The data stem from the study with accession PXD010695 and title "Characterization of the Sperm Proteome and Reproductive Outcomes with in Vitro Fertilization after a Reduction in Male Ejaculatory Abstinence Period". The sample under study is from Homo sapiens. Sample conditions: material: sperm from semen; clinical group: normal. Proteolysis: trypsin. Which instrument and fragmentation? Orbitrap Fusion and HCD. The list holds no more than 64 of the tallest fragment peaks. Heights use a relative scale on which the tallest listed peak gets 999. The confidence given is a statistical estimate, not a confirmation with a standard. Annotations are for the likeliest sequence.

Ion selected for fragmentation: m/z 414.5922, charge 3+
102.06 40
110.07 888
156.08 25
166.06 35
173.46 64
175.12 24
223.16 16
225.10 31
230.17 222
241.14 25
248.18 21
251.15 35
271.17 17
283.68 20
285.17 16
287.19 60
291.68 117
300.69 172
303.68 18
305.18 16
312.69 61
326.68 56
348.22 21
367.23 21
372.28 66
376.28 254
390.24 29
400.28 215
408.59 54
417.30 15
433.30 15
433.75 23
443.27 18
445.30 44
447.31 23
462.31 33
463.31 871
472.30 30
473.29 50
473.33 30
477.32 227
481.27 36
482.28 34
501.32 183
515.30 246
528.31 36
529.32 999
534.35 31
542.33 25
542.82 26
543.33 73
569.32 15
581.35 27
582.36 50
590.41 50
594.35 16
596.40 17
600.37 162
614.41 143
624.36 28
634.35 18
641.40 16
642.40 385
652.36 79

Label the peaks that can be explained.
102.06 -> imm(E), 110.07 -> imm(H), 223.16 -> y2-H2O^2, 225.10 -> int(HS), 230.17 -> cleaved tag, 251.15 -> int(IH), 287.19 -> b1, 291.68 -> y3-H2O^2, 300.69 -> y3^2, 348.22 -> y4-H2O^2, 372.28 -> a2, 376.28 -> y1, 390.24 -> b5^2, 400.28 -> b2, 408.59 -> precursor-H2O^3, 433.75 -> b6^2, 445.30 -> y2-H2O, 463.31 -> y2, 501.32 -> a3, 529.32 -> b3, 582.36 -> y3-H2O, 600.37 -> y3, 614.41 -> a4, 642.40 -> b4

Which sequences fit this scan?
(+229.16)-GLEIHSK(+229.16) (very strong)

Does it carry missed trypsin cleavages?
None were missed.

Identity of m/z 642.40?
m/z 642.40 represents b4, namely the first 4 residues (GLEI), charge 1+.

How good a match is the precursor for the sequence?
Against the calculated m/z of 414.5921, the error is +0.2 ppm.